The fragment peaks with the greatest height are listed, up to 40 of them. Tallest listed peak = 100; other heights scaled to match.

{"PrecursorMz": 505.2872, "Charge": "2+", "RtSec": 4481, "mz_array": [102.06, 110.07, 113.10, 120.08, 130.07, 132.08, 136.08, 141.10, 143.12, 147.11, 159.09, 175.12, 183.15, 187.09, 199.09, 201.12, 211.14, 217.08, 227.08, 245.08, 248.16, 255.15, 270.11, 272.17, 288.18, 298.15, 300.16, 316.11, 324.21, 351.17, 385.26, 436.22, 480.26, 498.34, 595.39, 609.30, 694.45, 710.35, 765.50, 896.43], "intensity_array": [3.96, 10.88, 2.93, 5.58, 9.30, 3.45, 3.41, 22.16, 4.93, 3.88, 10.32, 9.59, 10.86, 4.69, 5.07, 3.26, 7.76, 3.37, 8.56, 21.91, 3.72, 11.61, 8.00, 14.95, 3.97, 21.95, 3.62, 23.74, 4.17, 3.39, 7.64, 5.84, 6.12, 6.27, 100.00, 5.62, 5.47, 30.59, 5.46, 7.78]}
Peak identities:
* 102.06 = a1
* 175.12 = y1
* 211.14 = internal PI
* 217.08 = a2
* 245.08 = b2
* 255.15 = y2-NH3
* 272.17 = y2
* 316.11 = b3
* 385.26 = y3
* 498.34 = y4
* 595.39 = y5
* 765.50 = y7
Best candidate: EDAVPILPR (prob. 99%)
Precursor error: -0.5 ppm | Explained intensity: 50% | Bonds covered: 7 of 8 | Precursor neutral mass: 1008.560 Da | Residues the ladder does not order: E1-D2

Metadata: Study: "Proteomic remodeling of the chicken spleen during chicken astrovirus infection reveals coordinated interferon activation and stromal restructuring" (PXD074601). The sample analysed here came from Gallus gallus. Conditions of this sample: strain: specific-pathogen-free White Leghorn; material: spleen; time: 4 days post-infection. Digest: trypsin. Instrument used: Q Exactive.